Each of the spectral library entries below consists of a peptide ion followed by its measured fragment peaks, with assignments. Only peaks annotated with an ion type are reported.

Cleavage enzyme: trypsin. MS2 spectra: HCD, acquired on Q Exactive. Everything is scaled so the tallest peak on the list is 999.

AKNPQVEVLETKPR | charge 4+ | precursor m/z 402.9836
picco 175.12: 601 [y1]
picco 183.11: 422 [b2-NH3]
picco 200.14: 665 [b2]
picco 251.16: 237 [y4²⁺]
picco 270.15: 292 [b5²⁺]
picco 272.17: 585 [y2]
picco 314.18: 528 [b3]
picco 372.23: 603 [y6²⁺]
picco 400.27: 200 [y3]
picco 421.76: 438 [y7²⁺]
picco 432.58: 242 [y11³⁺]
picco 477.28: 630 [y8-H2O²⁺]
picco 486.28: 401 [y8²⁺]
picco 501.32: 924 [y4]
picco 535.82: 485 [y9²⁺]
picco 539.30: 331 [b5]
picco 630.36: 999 [y5]
picco 743.44: 938 [y6]
picco 842.51: 375 [y7]
P(correct): 0.99

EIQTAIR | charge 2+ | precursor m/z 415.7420
picco 84.05: 221 [imm E-H2O]
picco 86.10: 388 [imm L/I]
picco 101.07: 588 [imm Q]
picco 102.06: 78 [a1]
picco 158.09: 17 [y1-NH3]
picco 175.12: 470 [y1]
picco 212.10: 33 [QT-H2O internal]
picco 215.14: 903 [a2]
picco 225.12: 277 [b2-H2O]
picco 230.11: 25 [QT internal]
picco 242.15: 90 [IQ internal]
picco 243.13: 126 [b2]
picco 271.18: 44 [y2-NH3]
picco 285.67: 415 [y5-H2O²⁺]
picco 288.20: 266 [y2]
picco 294.68: 55 [y5²⁺]
picco 342.21: 28 [y3-NH3]
picco 353.18: 231 [b3-H2O]
picco 359.24: 413 [y3]
picco 442.28: 32 [y4-H2O]
picco 454.23: 40 [b4-H2O]
picco 460.29: 999 [y4]
picco 570.34: 147 [y5-H2O]
picco 571.32: 245 [y5-NH3]
picco 588.35: 792 [y5]
P(correct): 0.95

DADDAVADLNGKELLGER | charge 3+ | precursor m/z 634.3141
picco 143.12: 86 [AV-CO internal]
picco 159.08: 782 [a2]
picco 171.11: 100 [AV internal]
picco 175.12: 119 [y1]
picco 187.07: 612 [b2]
picco 200.14: 47 [LN-CO internal]
picco 201.12: 126 [DL-CO internal]
picco 203.07: 62 [DD-CO internal]
picco 215.14: 159 [EL-CO internal]
picco 228.14: 93 [LN internal]
picco 229.12: 111 [DL internal]
picco 231.06: 107 [DD internal]
picco 242.15: 45 [AVA internal]
picco 243.13: 54 [EL internal]
picco 286.14: 139 [DAV internal]
picco 302.10: 450 [b3]
picco 357.18: 53 [DAVA internal]
picco 361.18: 146 [y3]
picco 373.14: 45 [ADDA internal]
picco 399.12: 59 [b4-H2O]
picco 401.17: 72 [DDAV internal]
picco 417.13: 183 [b4]
picco 470.15: 50 [b5-H2O]
picco 474.27: 51 [y4]
picco 488.17: 118 [b5]
picco 508.28: 91 [y9²⁺]
picco 564.82: 247 [y10²⁺]
picco 587.23: 71 [b6]
picco 587.35: 109 [y5]
picco 622.34: 253 [y11²⁺]
picco 649.34: 60 [y12-NH3²⁺]
picco 657.86: 999 [y12²⁺]
picco 707.39: 651 [y13²⁺]
picco 716.40: 185 [y6]
picco 742.91: 374 [y14²⁺]
picco 800.42: 313 [y15²⁺]
picco 844.49: 59 [y7]
picco 848.93: 59 [y16-H2O²⁺]
picco 857.94: 503 [y16²⁺]
picco 901.51: 214 [y8]
picco 998.54: 48 [y9-NH3]
picco 1015.55: 267 [y9]
picco 1128.64: 92 [y10]
picco 1226.64: 57 [y11-NH3]
picco 1243.67: 85 [y11]
picco 1314.71: 148 [y12]
P(correct): 0.99